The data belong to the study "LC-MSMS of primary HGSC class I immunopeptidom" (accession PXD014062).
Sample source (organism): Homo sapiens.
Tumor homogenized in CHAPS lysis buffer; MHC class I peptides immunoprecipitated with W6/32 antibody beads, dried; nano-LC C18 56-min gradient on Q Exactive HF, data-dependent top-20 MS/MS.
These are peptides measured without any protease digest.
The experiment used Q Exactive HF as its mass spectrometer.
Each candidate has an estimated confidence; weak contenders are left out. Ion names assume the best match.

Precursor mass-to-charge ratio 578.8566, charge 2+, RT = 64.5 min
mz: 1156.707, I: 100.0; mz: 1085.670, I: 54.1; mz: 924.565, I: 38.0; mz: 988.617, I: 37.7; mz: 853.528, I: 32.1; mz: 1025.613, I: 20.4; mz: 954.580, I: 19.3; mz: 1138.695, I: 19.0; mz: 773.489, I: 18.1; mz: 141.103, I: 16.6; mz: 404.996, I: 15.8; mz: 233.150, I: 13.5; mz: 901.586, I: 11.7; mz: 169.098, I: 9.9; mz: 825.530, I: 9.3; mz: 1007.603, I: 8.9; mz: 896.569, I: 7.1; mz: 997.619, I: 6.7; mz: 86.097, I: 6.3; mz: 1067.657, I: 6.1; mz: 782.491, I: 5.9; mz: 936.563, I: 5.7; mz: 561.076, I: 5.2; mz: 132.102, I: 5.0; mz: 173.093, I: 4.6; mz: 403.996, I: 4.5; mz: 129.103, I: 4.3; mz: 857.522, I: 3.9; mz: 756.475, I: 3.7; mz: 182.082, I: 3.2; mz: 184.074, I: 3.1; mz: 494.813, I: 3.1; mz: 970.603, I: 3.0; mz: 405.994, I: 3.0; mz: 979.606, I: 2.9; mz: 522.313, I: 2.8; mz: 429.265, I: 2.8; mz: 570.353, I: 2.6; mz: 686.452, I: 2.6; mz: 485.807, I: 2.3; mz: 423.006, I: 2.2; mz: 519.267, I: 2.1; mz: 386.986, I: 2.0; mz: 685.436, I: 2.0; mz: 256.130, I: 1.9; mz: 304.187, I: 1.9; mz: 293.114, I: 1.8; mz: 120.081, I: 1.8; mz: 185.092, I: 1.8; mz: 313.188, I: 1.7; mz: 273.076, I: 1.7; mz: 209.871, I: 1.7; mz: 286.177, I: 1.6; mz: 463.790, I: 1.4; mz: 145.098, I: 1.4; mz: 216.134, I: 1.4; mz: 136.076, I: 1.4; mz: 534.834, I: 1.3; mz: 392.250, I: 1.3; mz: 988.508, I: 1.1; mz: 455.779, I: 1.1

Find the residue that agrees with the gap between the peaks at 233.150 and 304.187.
That is a gap of 71.037, so it matches alanine (A) (residue mass 71.037).

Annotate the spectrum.
86.10 -> imm L/I, 132.10 -> y1, 141.10 -> a2, 145.10 -> internal AT-CO, 169.10 -> b2, 173.09 -> internal AT, 185.09 -> internal PS, 216.13 -> internal SK, 233.15 -> y2, 256.13 -> b3, 286.18 -> y3-H2O, 304.19 -> y3, 313.19 -> internal PSK, 485.81 -> y9-H2O²⁺, 494.81 -> y9²⁺, 686.45 -> y6, 773.49 -> y7, 825.53 -> a8, 853.53 -> b8, 896.57 -> a9, 901.59 -> y8, 924.57 -> b9, 970.60 -> y9-H2O, 988.62 -> y9, 997.62 -> a10, 1007.60 -> b10-H2O, 1025.61 -> b10, 1067.66 -> y10-H2O, 1085.67 -> y10, 1156.71 -> precursor

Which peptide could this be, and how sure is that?
APSKSRLLATL 0.99

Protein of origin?
Complement C4-A (C4A, P0C0L4), residues 1572 to 1582 (shared; other genes: 1).

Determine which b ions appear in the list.
b2, b3, b8, b9 and b10.